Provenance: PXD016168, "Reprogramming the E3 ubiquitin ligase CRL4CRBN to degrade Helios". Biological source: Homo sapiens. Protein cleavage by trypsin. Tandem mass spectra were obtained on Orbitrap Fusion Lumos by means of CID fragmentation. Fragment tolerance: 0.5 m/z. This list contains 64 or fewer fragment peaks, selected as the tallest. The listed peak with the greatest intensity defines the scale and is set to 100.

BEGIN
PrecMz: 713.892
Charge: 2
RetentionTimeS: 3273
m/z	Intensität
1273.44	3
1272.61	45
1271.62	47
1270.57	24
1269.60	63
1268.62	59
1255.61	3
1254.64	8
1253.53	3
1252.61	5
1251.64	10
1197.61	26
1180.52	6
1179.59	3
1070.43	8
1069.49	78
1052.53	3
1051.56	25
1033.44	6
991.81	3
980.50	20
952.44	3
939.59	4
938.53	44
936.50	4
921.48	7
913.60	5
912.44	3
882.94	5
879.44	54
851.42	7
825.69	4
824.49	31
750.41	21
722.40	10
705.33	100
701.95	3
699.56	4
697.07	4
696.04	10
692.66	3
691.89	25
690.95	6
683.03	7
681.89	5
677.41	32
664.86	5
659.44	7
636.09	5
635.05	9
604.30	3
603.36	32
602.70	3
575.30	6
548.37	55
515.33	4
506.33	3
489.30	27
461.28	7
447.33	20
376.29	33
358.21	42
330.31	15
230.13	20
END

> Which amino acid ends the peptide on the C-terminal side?
Lysine [K].

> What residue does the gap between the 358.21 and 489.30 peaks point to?
The spacing comes out at 131.09. That corresponds to methionine (M), residue mass 131.04.

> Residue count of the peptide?
It contains 8 residues.

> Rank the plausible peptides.
[TMT6plex]-QMNFETAK[TMT6plex]
P(correct): 99%

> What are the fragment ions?
705.33 → precursor-H2O²⁺
1069.49 → y7
548.37 → y3
879.44 → b5
938.53 → y6
358.21 → b1
376.29 → y1
677.41 → y4
603.36 → b3
824.49 → y5
489.30 → b2
1051.56 → b7
750.41 → b4
980.50 → b6
447.33 → y2
330.31 → a1
722.40 → a4
1070.43 → y7 M+1
921.48 → y6-NH3
461.28 → a2
851.42 → a5
659.44 → y4-H2O
575.30 → a3
1033.44 → b7-H2O
825.69 → y5 M+1
939.59 → y6 M+1
604.30 → b3 M+1

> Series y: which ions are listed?
y1, y2, y3, y4, y5, y6 and y7.

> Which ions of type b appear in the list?
b1, b2, b3, b4, b5, b6 and b7.

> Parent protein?
Non-selective voltage-gated ion channel VDAC1 (VDAC1, P21796), residues 154 to 161.

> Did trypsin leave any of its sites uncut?
Missed cleavages: none.